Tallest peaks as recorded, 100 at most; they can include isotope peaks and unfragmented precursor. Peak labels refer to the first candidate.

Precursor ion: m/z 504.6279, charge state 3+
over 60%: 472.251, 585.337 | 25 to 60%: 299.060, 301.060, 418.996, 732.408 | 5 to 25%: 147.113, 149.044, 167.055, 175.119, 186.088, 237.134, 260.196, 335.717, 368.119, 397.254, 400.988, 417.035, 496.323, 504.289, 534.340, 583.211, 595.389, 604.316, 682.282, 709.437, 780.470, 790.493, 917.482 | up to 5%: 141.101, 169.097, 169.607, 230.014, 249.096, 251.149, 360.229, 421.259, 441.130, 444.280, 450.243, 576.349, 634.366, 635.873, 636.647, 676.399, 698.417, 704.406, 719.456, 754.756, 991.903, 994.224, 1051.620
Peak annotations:
| m/z | ion |
|---|---|
| 585.337 | b_5 |
| 472.251 | b_4 |
| 732.408 | b_6 |
| 496.323 | y_4 |
| 709.437 | y_6 |
| 917.482 | b_8 |
| 595.389 | y_5 |
| 397.254 | y_3 |
| 780.470 | y_7 |
| 237.134 | internal VH |
| 186.088 | internal AN |
| 260.196 | y_2 |
| 147.113 | y_1 |
| 704.406 | a_6 |
| 450.243 | b_8-18(2+) |
| 251.149 | internal HI |
Candidate peptides:
- RSLDLFANVVHIK (99%)
Elemental formula: C69H114N20O18
Intensity explained: 55%
Backbone bonds with an ion: 9 of 12
Residues whose order the peaks leave open: R1-D4

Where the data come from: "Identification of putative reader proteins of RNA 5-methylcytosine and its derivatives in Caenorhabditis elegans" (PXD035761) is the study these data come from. The sample material stems from Caenorhabditis elegans. Conditions of this sample: material: whole worm lysate, RNA bait pulldown; time: gravid adult; medium: NGM plates with E. coli HB101. Enzyme: trypsin. Which instrument? Q Exactive. Note that fragments of known charge are reported as if singly charged.